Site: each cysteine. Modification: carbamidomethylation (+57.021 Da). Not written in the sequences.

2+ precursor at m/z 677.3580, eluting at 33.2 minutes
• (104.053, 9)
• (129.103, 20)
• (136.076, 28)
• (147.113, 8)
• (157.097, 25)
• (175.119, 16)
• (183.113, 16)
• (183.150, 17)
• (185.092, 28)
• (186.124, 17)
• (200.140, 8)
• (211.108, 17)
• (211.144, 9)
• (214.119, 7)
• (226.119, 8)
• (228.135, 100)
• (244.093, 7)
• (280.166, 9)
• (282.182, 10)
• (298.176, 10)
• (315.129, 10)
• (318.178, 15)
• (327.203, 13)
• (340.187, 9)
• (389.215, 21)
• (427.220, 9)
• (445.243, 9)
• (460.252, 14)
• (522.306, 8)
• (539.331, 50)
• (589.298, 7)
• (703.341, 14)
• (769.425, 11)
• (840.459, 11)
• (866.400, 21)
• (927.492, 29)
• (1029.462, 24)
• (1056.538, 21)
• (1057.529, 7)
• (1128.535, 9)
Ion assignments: y1 = 175.119, y5 = 539.331, y7 = 769.425, y8 = 840.459, y9 = 927.492, y10 = 1056.538, b2 = 185.092, b3 = 298.176, b4 = 427.220, y5-17 = 522.306, b3-18 = 280.166, a2 = 157.097, internal-PIE = 340.187
Peptide candidates:
  SPIESATEPPAVR	99%
Formula: C58H96N16O21
Calculated mass: 1352.6936 Da
Precursor mass error: +5.8 ppm
Intensity explained: 35%
Bonds covered: 7 of 12
Taxon: Felis catus
Observed mass: 1352.701 Da
Order not fixed by the main ion series: S1-P2, T7-E8, P9-V12
Likely interfering peptide: INVYYNEAAGNK [z=2] - y1 = 147.113, b2 = 228.135, y3 = 318.178, b3 = 327.203, y4 = 389.215, y5 = 460.252, y6 = 589.298, y7 = 703.341, y8 = 866.400, y9 = 1029.462, y10 = 1128.535

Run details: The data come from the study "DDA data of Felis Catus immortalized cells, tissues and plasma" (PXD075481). The sample was prepared from Felis catus. Experimental condition: material: brain tissue; health: healthy. Cleaved with trypsin. Setup: Q Exactive HF, HCD.